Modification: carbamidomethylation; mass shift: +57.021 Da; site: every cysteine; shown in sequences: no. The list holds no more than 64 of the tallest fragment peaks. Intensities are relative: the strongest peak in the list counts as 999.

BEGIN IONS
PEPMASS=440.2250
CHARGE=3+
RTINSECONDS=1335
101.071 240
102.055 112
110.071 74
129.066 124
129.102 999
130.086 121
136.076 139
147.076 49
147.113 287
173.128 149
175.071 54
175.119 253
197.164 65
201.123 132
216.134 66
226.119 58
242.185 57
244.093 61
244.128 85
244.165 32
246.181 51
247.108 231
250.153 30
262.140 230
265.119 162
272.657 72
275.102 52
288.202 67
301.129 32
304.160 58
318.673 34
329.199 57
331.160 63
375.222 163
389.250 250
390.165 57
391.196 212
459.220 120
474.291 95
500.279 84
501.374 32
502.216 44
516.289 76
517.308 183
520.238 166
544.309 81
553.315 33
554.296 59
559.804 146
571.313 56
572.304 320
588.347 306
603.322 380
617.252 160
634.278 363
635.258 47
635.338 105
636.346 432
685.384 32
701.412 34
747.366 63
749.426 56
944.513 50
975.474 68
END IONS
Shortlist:
#1 GASKDILNESER (0.99)
Formula: C53H91N17O22
Theoretical neutral mass: 1317.6525 Da
Error: +0.5 ppm
Bonds covered: 9 of 11
Organism: Nasonia vitripennis
Order not shown by the fragments: G1-A2, S3-K4
Annotation:
  101.07 a2
  102.06 imm. E
  129.07 b2
  175.12 y1
  304.16 y2
  331.16 internal SKD
  391.20 y3
  459.22 b5
  502.22 y4-H2O
  520.24 y4
  544.31 a6
  554.30 b6-H2O
  572.30 b6
  617.25 y5-NH3
  634.28 y5
  685.38 b7
  747.37 y6
  975.47 y8

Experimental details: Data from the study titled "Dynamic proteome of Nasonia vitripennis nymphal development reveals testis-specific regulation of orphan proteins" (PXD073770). Sample: Nasonia vitripennis. The enzyme used for digestion was trypsin. MS used: Q Exactive HF.